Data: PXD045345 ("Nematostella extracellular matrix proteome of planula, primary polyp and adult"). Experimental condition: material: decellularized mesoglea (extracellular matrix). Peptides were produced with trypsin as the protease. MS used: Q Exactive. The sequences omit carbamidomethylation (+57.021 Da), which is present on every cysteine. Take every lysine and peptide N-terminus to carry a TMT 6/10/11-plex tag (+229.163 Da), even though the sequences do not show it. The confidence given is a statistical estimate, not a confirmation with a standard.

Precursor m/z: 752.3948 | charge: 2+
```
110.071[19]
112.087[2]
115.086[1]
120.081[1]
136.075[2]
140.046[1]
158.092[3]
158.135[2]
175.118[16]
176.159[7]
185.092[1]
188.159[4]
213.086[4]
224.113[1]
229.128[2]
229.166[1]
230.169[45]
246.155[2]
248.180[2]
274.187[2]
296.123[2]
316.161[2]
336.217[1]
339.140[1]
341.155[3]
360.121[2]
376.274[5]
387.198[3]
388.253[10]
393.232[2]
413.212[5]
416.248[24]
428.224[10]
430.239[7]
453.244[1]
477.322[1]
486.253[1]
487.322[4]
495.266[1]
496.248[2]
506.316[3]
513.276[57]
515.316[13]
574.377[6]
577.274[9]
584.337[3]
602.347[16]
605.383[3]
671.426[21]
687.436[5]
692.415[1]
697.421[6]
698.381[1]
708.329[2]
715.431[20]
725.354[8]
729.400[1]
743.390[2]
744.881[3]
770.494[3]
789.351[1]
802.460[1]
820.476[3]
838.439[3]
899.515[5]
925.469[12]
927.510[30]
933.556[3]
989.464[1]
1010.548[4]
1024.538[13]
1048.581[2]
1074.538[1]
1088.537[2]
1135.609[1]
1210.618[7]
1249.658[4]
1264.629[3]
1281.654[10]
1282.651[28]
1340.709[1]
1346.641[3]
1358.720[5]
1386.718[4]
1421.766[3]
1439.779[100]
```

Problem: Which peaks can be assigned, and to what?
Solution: y1 175.118; y2 246.155; y4 430.239; y5 577.274; y7 789.351; y9 989.464; y10 1088.537; b1 416.248; b2 515.316; b3 602.347; b4 715.431; b6 927.510; b7 1074.538; y1-NH3 158.092; y2-NH3 229.128; y3-NH3 316.161; y4-NH3 413.212; y5-CH4SO 513.276; y7-CH4SO 725.354; y8-CH4SO 838.439; y9-CH4SO 925.469; y10-CH4SO 1024.538; b3-H2O 584.337; b4-H2O 697.421; b7-CH4SO 1010.548; a1 388.253; a2 487.322; a4 687.436; a6 899.515; precursor-H2O^2 743.390; int PDM(ox) 360.121; immonium R-NH3 112.087; cleaved tag 230.169

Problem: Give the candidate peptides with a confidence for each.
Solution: WVSLPDM(ox)PSAR - 99%

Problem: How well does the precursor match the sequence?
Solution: Calculated m/z: 752.3950; error: -0.3 ppm.

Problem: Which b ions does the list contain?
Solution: b1, b2, b3, b4, b6 and b7.

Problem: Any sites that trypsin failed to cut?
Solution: Count: 0.